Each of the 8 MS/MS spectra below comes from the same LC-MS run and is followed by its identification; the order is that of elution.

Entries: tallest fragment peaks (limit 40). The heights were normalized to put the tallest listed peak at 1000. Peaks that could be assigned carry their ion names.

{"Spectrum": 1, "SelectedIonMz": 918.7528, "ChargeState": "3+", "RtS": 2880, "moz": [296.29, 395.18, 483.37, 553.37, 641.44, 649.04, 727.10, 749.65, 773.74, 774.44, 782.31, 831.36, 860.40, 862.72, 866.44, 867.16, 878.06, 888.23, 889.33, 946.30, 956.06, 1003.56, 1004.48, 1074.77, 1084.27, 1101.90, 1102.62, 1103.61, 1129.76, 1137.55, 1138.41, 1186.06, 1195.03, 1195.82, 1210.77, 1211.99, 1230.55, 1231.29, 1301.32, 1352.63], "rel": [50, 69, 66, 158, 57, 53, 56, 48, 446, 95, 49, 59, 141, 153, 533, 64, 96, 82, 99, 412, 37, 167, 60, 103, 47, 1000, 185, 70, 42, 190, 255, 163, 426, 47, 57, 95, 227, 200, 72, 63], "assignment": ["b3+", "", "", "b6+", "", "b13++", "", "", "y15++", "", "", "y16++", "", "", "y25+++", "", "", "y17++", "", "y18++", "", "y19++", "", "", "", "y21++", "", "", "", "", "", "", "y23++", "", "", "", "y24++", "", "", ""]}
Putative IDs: {"TGHADAPVDDDDSQTRGETAVGVVADR": "90%"}
Calculated monoisotopic mass: 2753.2489 Da; Share of listed intensity explained: 57%; Residues whose order the peaks leave open: T1-G2, D5-A6, P7-V8, Q14-R27

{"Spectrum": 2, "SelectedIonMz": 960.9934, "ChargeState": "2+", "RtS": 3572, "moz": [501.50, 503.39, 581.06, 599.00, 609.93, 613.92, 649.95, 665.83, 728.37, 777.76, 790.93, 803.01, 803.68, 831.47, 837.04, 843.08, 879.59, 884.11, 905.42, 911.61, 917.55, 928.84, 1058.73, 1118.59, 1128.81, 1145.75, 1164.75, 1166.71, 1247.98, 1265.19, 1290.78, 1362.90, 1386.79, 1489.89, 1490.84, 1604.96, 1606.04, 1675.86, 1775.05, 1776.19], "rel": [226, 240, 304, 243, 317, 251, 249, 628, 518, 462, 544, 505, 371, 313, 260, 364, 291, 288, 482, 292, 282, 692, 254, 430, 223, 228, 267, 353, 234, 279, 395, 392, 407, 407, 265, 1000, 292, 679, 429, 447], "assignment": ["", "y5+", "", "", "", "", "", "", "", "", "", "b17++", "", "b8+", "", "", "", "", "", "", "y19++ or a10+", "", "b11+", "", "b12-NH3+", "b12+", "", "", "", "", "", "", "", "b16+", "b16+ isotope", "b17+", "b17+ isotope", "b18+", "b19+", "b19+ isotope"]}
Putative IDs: {"SMSARGQLGGLSTATADAVK": "90%"}
Calculated monoisotopic mass: 1919.9735 Da; Share of listed intensity explained: 37%; Residues whose order the peaks leave open: S1-L8, G9-L11, T13-T15

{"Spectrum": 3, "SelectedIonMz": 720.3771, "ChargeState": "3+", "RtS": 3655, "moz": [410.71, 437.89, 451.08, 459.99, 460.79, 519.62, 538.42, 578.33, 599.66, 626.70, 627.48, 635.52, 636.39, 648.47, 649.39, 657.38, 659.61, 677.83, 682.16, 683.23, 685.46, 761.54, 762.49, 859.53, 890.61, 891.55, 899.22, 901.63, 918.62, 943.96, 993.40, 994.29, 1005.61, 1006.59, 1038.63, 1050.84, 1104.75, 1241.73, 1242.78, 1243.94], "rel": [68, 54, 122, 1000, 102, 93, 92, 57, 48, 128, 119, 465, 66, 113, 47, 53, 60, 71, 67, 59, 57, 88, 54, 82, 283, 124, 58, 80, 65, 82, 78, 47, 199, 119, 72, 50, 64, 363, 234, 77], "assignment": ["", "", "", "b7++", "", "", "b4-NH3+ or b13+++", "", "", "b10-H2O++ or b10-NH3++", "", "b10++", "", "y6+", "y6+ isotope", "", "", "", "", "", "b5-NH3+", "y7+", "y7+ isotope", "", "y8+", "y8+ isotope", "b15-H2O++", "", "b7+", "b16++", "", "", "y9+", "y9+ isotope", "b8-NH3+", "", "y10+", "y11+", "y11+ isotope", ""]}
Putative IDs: {"RIREFTDHVDEITTTAVR": "90%"}
Calculated monoisotopic mass: 2158.1131 Da; Share of listed intensity explained: 72%; Residues whose order the peaks leave open: R1-D7, T13-A16, V17-R18

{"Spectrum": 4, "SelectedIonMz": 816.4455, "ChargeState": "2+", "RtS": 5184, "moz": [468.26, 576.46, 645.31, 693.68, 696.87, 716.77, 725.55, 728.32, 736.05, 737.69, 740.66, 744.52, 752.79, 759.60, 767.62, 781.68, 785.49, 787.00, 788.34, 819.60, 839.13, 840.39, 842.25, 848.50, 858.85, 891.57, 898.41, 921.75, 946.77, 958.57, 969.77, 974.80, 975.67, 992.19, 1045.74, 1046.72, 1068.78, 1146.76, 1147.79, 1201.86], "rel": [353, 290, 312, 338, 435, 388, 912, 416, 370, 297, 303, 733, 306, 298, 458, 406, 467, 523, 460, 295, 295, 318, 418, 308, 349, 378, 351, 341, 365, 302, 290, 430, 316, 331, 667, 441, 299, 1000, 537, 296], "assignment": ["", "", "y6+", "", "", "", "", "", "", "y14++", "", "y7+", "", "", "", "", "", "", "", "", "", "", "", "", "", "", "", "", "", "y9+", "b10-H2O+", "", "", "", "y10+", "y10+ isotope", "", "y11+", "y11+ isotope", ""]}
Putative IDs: {"SATLLTSDVVQAEVAK": "90%"}
Calculated monoisotopic mass: 1630.8778 Da; Share of listed intensity explained: 28%; Residues whose order the peaks leave open: S1-A2, T3-L5, D8-V9, Q11-K16

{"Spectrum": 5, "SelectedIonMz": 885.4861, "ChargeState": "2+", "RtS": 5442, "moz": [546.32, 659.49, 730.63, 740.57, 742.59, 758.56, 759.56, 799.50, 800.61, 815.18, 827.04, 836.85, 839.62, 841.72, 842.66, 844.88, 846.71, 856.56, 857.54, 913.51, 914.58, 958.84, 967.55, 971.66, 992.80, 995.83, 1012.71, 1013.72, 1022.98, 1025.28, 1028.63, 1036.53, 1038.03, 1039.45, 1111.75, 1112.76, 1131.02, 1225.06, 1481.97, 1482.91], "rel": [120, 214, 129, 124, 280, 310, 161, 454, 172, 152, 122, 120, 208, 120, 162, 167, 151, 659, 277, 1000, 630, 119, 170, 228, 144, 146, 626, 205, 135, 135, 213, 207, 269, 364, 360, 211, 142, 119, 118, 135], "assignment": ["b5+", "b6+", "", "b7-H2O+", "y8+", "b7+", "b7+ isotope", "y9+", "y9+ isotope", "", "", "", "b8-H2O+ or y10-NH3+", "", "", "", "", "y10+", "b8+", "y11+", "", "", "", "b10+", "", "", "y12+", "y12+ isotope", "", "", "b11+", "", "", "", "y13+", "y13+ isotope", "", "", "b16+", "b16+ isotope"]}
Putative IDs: {"TDTEVIVVGGGPSGLVAAK": "90%"}
Calculated monoisotopic mass: 1768.9571 Da; Share of listed intensity explained: 62%; Residues whose order the peaks leave open: T1-V5, P12-V16, A17-K19

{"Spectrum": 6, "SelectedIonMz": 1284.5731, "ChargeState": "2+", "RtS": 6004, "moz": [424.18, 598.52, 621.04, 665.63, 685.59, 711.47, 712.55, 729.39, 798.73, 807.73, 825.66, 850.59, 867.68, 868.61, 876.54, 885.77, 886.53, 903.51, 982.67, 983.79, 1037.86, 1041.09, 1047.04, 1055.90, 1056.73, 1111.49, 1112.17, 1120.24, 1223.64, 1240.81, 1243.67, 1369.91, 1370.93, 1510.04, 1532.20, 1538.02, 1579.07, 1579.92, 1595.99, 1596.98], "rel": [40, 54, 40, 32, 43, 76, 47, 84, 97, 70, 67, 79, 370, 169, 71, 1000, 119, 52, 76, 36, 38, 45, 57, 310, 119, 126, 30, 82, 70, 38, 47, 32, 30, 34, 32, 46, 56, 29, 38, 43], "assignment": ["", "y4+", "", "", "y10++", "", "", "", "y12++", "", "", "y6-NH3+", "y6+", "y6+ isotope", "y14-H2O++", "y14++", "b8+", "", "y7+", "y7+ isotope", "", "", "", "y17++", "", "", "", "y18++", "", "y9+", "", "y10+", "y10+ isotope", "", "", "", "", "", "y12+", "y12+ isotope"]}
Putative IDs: {"[Acetyl]-SAEEPQDSSPEEEEDLRYFIR": "99%"}
Calculated monoisotopic mass: 2567.1300 Da; Share of listed intensity explained: 69%; Residues whose order the peaks leave open: S1-E3, P5-D7, P10-E11, L16-R17, Y18-R21

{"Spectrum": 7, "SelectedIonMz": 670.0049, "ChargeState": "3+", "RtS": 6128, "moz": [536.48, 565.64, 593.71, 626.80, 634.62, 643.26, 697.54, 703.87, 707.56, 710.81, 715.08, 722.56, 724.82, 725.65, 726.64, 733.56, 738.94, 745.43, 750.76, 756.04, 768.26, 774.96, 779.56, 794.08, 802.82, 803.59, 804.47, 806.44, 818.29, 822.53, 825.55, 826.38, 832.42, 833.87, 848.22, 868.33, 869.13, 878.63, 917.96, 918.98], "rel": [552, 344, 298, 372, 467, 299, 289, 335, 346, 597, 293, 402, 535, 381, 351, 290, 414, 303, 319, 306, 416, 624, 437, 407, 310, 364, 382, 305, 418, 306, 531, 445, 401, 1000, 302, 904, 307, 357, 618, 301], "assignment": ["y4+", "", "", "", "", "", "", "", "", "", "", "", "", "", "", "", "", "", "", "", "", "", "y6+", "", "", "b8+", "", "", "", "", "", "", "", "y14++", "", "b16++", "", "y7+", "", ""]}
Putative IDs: {"AAAEPAYEVEVVNEYVVR": "90%"}
Calculated monoisotopic mass: 2006.9949 Da; Share of listed intensity explained: 22%; Residues whose order the peaks leave open: A1-E4, P5-E8, V9-V11, N13-E14, Y15-V16, V17-R18

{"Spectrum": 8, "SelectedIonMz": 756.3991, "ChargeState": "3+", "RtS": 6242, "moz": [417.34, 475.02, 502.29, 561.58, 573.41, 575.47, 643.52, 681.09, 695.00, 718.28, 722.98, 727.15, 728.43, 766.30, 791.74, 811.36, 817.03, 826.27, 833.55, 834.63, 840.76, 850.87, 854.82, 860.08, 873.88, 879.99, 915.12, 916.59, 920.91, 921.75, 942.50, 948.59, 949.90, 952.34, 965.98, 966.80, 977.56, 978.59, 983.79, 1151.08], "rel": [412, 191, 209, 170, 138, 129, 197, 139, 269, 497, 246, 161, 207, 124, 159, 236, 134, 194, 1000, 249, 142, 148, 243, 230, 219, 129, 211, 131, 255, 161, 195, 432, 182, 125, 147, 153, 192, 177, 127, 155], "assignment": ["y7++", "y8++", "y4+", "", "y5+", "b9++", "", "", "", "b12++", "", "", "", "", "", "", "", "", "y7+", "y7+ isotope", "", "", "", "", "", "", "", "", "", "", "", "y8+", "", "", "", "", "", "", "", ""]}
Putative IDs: {"LYKQFLQEVGLDPYAVNNR": "90%"}
Calculated monoisotopic mass: 2266.1746 Da; Share of listed intensity explained: 37%; Residues whose order the peaks leave open: L1-V9, G10-L11, P13-Y14, V16-R19

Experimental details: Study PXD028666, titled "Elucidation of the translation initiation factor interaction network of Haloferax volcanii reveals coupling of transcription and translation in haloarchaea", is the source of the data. The material is from Haloferax volcanii. The digesting enzyme was trypsin. Fragmentation: CID; instrument: LTQ Orbitrap Velos. Low-resolution MS/MS; allow 0.5 m/z on fragment masses.